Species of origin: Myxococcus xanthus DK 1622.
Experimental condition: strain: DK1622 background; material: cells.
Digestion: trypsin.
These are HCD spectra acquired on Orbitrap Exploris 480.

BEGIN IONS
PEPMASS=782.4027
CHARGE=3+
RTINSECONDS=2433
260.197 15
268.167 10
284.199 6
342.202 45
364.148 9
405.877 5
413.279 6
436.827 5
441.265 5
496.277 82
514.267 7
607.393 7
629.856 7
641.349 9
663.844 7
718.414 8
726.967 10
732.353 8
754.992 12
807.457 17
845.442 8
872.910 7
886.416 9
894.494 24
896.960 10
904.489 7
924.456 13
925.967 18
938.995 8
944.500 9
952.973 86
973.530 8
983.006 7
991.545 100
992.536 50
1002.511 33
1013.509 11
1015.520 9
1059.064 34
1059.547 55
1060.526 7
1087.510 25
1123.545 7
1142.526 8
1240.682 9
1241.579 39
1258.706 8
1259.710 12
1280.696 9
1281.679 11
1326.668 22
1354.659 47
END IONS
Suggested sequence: VELVGGSFFEPGLPSAEAYLLK plus a sodium ion in place of a proton (+21.982 Da), site not determined, probable
Protein's organism: Myxococcus xanthus; Neutral mass: 2344.186 Da
Marked peaks: 260.197: y2 | 268.167: internal PGL | 342.202: b3 | 364.148: internal EAY | 413.279: a4 | 441.265: b4 | 496.277: y9²⁺ | 629.856: y12²⁺ | 718.414: y6-H2O | 807.457: y7 | 894.494: y8 | 924.456: y17²⁺ | 952.973: y18²⁺ | 973.530: y9-H2O | 991.545: y9 | 1002.511: y19²⁺ | 1059.064: y20²⁺ | 1087.510: b10 | 1240.682: y12-H2O | 1241.579: b12 | 1258.706: y12 | 1259.710: y12 13C | 1326.668: a13 | 1354.659: b13